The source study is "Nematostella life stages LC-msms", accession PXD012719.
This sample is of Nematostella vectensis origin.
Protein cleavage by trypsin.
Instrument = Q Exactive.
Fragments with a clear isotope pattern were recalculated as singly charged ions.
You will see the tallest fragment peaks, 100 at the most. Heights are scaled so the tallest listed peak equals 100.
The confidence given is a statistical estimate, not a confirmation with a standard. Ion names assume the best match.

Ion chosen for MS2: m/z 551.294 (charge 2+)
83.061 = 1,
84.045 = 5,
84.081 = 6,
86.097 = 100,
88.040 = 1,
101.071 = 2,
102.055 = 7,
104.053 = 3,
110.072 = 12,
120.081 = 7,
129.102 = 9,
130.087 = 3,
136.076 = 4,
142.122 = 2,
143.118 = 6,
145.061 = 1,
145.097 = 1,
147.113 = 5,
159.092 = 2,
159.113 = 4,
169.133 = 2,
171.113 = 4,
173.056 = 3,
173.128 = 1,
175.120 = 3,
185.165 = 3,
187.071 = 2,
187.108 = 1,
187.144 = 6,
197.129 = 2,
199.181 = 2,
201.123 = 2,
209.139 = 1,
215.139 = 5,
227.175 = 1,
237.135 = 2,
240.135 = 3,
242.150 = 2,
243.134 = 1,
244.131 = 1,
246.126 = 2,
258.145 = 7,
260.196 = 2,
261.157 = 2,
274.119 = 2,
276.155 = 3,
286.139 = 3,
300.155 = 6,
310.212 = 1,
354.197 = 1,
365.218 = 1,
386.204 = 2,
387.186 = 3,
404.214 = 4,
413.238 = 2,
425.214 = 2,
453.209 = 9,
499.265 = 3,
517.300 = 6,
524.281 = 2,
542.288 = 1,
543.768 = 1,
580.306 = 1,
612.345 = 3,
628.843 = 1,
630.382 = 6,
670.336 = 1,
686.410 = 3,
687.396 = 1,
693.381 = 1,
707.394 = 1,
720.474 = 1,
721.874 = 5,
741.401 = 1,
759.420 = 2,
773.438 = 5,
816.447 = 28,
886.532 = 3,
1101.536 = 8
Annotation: {"y1": 147.113, "y2": 276.155, "y3": 404.214, "y4": 517.300, "y5": 630.382, "y6": 759.420, "y7": 816.447, "b2": 173.056, "b3": 286.139, "y1-H2O": 129.102, "y1-NH3": 130.087, "y3-H2O": 386.204, "y3-NH3": 387.186, "a1": 88.040, "a2": 145.061, "a3": 258.145, "prec-H2O++": 542.288, "int. GI-CO": 143.118, "int. GI": 171.113, "int. GE": 187.071, "int. IL-CO": 199.181, "int. EI-CO": 215.139, "int. IL": 227.175, "int. LQ": 242.150, "int. EI": 243.134, "int. IGE": 300.155, "int. IGEI": 413.238, "Imm-E-H2O": 84.045, "Imm-K-NH3": 84.081, "Imm-L/I": 86.097, "Imm-Q": 101.071, "Imm-E": 102.055}
Call: DGIGEILQEK, near certain
PTMs: none
Elemental formula: C47H80N12O18
Explained intensity: 65%
Cleavages seen: 8 of 9
Taxon: Nematostella vectensis
Residues the ladder does not order: D1-G2